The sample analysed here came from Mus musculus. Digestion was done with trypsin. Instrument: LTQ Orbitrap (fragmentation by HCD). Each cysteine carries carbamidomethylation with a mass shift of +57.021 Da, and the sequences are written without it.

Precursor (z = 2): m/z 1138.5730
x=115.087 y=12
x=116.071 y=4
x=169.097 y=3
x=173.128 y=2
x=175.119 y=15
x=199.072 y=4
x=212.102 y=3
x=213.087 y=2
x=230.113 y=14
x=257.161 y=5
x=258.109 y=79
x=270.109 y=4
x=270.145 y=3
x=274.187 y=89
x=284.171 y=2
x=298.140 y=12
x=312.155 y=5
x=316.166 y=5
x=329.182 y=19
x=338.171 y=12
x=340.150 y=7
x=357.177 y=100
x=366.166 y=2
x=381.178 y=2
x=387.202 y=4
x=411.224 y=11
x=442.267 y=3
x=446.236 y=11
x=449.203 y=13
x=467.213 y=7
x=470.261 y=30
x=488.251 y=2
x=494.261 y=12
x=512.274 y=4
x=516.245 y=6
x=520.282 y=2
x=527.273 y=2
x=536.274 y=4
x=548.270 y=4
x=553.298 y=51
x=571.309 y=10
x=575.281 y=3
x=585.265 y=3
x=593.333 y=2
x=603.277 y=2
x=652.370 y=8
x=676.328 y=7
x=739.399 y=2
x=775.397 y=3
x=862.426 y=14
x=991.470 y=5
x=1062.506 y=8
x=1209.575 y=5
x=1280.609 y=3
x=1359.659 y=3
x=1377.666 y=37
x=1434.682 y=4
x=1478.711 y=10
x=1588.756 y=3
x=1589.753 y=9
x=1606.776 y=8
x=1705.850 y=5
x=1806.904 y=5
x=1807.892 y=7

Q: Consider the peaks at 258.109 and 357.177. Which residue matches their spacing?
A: The match is valine (V): gap 99.068, residue mass 99.068.

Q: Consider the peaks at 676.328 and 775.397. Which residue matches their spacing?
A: Delta = 99.069; match: valine (V) (residue mass 99.068).

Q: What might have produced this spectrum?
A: [+28.0313]-NDVITVQTPAFAESVTEGDVR - 90%

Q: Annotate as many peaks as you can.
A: b3 at 357.177, y2 at 274.187, b2 at 258.109, b5-H2O at 553.298, y13 at 1377.666, b4 at 470.261, a3 at 329.182, y1 at 175.119, a2 at 230.113, y8 at 862.426, a1 at 115.087, y4 at 446.236, b5 at 571.309, y14 at 1478.711, y15-NH3 at 1589.753, b6-H2O at 652.370, y15 at 1606.776, y10 at 1062.506, b3-NH3 at 340.150, y6 at 676.328, PAFAE internal at 516.245, y11 at 1209.575, y9 at 991.470, y2-NH3 at 257.161, PAF internal at 316.166, y16 at 1705.850, PAFA internal at 387.202, PA internal at 169.097, TPA internal at 270.145, y7 at 775.397, y13-H2O at 1359.659, a4 at 442.267, y15-H2O at 1588.756, y5 at 575.281, y12 at 1280.609, PAFAES internal at 603.277

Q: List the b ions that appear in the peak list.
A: b2, b3, b4 and b5.

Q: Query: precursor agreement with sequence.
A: The computed m/z is 1138.5739; the error is therefore -0.8 ppm.

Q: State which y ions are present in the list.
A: y1, y2, y4, y5, y6, y7, y8, y9, y10, y11, y12, y13, y14, y15 and y16.

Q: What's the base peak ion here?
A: For m/z 357.177, the assignment is b3: the first 3 residues (NDV), charge 1+.